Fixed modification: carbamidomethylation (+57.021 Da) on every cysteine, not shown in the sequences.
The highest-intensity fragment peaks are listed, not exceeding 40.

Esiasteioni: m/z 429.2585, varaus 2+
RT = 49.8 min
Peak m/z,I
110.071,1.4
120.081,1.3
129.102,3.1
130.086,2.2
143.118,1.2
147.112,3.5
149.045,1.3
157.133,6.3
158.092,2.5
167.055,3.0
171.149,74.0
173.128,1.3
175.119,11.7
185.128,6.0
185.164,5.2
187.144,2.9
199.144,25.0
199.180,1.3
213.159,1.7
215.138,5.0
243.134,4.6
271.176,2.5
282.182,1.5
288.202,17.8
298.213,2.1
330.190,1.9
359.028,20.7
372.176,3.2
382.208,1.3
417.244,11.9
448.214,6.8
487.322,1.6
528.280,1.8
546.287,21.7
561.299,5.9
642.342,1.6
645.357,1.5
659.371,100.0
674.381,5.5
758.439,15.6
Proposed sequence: VVLEEIR - 0.99
PTMs: none | Monoisotopic mass: 856.5018 Da | Precursor mass error: +0.7 ppm | Explained intensity: 79% | Backbone bonds with an ion: 6 of 6 | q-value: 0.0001 | Measured neutral mass: 856.502 Da | Stretches of unproven order: none
Ions assigned:
175.12 y1
288.20 y2
417.24 y3
546.29 y4
659.37 y5
330.19 y5 2+
758.44 y6
199.14 b2
158.09 y1-NH3
271.18 y2-NH3
528.28 y4-H2O
642.34 y5-NH3
171.15 a2
185.16 internal VL-CO
213.16 internal VL
215.14 internal LE-CO
243.13 internal LE
372.18 internal LEE

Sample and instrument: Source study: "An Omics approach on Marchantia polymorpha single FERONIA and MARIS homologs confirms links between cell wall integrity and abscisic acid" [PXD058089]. Taxon: Marchantia polymorpha. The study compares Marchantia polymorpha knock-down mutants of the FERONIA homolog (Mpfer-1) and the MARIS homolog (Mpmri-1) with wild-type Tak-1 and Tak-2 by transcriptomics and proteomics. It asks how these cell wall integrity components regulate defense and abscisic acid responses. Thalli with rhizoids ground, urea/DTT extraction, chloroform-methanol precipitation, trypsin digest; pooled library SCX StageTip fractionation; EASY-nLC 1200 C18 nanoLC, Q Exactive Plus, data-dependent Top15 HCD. Proteins were cut into peptides with trypsin. MS2 spectra: HCD, acquired on Q Exactive Plus.